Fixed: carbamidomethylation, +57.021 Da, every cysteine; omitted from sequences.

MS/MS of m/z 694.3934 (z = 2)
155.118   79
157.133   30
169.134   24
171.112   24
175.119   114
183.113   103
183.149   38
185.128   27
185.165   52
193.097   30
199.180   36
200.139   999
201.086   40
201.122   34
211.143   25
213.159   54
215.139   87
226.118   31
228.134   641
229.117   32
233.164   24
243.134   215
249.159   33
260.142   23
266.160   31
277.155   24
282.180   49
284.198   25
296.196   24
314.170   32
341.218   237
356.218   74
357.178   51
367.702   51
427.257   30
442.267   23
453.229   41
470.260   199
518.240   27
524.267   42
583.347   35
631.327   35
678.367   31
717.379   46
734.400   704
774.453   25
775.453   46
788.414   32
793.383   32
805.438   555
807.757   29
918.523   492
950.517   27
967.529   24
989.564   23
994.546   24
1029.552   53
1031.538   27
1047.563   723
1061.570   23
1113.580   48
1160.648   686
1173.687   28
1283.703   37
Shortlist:
- NIIEIAPLAFMR (99%)
PTMs: none
Chemical formula: C64H106N16O16S
Theoretical neutral mass: 1386.7693 Da
Precursor error: +2.1 ppm
Intensity explained: 83%
Cleavages seen: 8 of 11
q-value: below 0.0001
Protein match: PhoH-like protein (phoH, O67366)
Residues: 223-234
Species: Aquifex aeolicus
Neutral mass: 1386.772 Da
Residues the ladder does not order: N1-I2, P7-L8, F10-M11
Peak assignments:
155.118   79 <?>
157.133   30 <IA-CO internal>
169.134   24 <?>
171.112   24 <?>
175.119   114 <y1>
183.113   103 <?>
183.149   38 <PL-CO internal>
185.128   27 <IA internal>
185.165   52 <?>
193.097   30 <?>
199.180   36 <?>
200.139   999 <a2>
201.086   40 <?>
201.122   34 <?>
211.143   25 <PL internal>
213.159   54 <?>
215.139   87 <IE-CO internal>
226.118   31 <?>
228.134   641 <b2>
229.117   32 <?>
233.164   24 <?>
243.134   215 <IE internal>
249.159   33 <?>
260.142   23 <?>
266.160   31 <?>
277.155   24 <?>
282.180   49 <IAP internal>
284.198   25 <?>
296.196   24 <?>
314.170   32 <EIA internal>
341.218   237 <b3>
356.218   74 <IIE internal>
357.178   51 <?>
367.702   51 <y6++>
427.257   30 <IEIA internal>
442.267   23 <a4>
453.229   41 <y3>
470.260   199 <b4>
518.240   27 <?>
524.267   42 <y4>
583.347   35 <b5>
631.327   35 <?>
678.367   31 <?>
717.379   46 <y6-NH3>
734.400   704 <y6>
774.453   25 <?>
775.453   46 <?>
788.414   32 <y7-NH3>
793.383   32 <?>
805.438   555 <y7>
807.757   29 <?>
918.523   492 <y8>
950.517   27 <?>
967.529   24 <?>
989.564   23 <?>
994.546   24 <?>
1029.552   53 <y9-H2O>
1031.538   27 <?>
1047.563   723 <y9>
1061.570   23 <?>
1113.580   48 <?>
1160.648   686 <y10>
1173.687   28 <?>
1283.703   37 <?>

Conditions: The sample was obtained from Aquifex aeolicus. Sample conditions: strain: VF5; material: cells; medium: SME mineral medium with thiosulfate under H2/CO2; time: late exponential phase; extract: total protein extract (5% SDS), S-Trap digestion. Proteolysis: trypsin. MS2 spectra: HCD, acquired on Q Exactive.